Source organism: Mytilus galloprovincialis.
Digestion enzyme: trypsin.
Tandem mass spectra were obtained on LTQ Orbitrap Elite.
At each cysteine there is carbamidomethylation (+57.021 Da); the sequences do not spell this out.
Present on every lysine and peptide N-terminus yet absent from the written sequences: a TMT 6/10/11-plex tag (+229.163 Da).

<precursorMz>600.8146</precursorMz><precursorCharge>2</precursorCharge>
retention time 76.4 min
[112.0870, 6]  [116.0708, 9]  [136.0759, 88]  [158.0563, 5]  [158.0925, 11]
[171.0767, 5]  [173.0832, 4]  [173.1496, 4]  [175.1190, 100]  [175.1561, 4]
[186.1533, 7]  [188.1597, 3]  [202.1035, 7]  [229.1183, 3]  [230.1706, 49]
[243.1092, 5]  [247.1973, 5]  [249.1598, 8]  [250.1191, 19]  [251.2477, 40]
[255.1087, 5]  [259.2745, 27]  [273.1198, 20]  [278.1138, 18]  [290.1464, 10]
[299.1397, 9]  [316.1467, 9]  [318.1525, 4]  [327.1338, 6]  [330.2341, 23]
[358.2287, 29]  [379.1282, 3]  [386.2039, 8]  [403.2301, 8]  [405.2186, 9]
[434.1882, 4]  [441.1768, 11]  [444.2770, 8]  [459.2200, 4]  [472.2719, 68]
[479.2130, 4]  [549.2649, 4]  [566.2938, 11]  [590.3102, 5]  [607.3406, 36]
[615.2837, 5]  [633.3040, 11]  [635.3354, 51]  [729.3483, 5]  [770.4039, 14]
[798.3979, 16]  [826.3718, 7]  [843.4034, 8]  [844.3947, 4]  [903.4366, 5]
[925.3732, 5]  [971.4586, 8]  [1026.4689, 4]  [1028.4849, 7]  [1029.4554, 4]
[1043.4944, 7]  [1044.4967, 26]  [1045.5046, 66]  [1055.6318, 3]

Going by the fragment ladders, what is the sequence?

Precursor (2+) at m/z 600.8146: neutral mass 1199.615 Da.

In the y series, reading runs from the C-terminus and begins at water plus a proton (19.018):
y1 175.1190: +156.1012 = R
y2 290.1464: +115.0274 = D
y3 403.2301: +113.0837 = L/I
y4 566.2938: +163.0637 = Y
y6 843.4034: +277.1096 = a gap, perhaps N + Y
Difference between MH+ and the last y ion: 357.22 = Q with the terminal +229.16

b series read N-terminus first; origin at a proton (1.007):
b1 358.2287: +357.2214 = Q with the terminal +229.16
b2 472.2719: +114.0432 = N
b3 635.3354: +163.0635 = Y
b4 798.3979: +163.0625 = Y
What remains between the final b ion and the whole peptide (MH+, less water)? 384.21 = residues not identified by this step

The match is the peptide QNYYLDR. Its calculated mass is 1199.614 Da. The steps do not tell L from I, so the letters chosen there are not shown by the ladders.

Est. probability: 0.99
Labelled peaks:
m/z 112.0870: Imm-R-NH3
m/z 136.0759: Imm-Y
m/z 158.0925: y1-NH3
m/z 175.1190: y1
m/z 229.1183: int. LD
m/z 230.1706: cleaved tag
m/z 250.1191: int. NY-CO
m/z 273.1198: y2-NH3
m/z 278.1138: int. NY
m/z 290.1464: y2
m/z 299.1397: int. YY-CO
m/z 327.1338: int. YY
m/z 330.2341: a1
m/z 358.2287: b1
m/z 386.2039: y3-NH3
m/z 403.2301: y3
m/z 441.1768: int. NYY
m/z 444.2770: a2
m/z 472.2719: b2
m/z 549.2649: y4-NH3
m/z 566.2938: y4
m/z 607.3406: a3
m/z 635.3354: b3
m/z 770.4039: a4
m/z 798.3979: b4
m/z 826.3718: y6-NH3
m/z 843.4034: y6